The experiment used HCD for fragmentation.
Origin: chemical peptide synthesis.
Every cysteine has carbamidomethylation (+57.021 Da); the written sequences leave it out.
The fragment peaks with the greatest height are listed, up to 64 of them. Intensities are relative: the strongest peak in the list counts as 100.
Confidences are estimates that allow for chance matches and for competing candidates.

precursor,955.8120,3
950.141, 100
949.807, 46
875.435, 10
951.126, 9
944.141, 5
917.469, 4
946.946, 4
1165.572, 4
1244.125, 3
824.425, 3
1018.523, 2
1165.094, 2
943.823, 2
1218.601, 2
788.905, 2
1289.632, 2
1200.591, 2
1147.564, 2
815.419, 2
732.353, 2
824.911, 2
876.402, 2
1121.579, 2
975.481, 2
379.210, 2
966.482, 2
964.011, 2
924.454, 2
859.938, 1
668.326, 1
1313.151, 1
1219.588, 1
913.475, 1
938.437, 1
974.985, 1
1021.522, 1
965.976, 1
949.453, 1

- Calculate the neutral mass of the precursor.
  That works out to 2864.414 Da: (m/z − 1.00728) × 3.

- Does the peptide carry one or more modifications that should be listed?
  No reportable modification.

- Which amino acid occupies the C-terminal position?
  Arginine [R].

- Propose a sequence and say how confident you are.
  QLHSASAEDTPVVQLAAETPTAESKER
Conf.: high

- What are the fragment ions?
  379.210 -> b3, 668.326 -> b13^2, 732.353 -> b14^2, 788.905 -> b15^2, 815.419 -> y15^2, 824.425 -> b16^2, 859.938 -> b17^2, 875.435 -> y25^3, 913.475 -> y17^2, 917.469 -> y8, 924.454 -> b18^2, 949.807 -> p-H2O^3, 950.141 -> p-NH3^3, 964.011 -> y18^2, 965.976 -> b19-H2O^2, 966.482 -> b19-NH3^2, 974.985 -> b19^2, 975.481 -> b19^2 isotope, 1018.523 -> y9, 1021.522 -> y19^2, 1121.579 -> y21^2, 1147.564 -> y10, 1165.094 -> y22^2, 1165.572 -> b23-NH3^2, 1200.591 -> y23^2, 1218.601 -> y11, 1244.125 -> y24^2, 1289.632 -> y12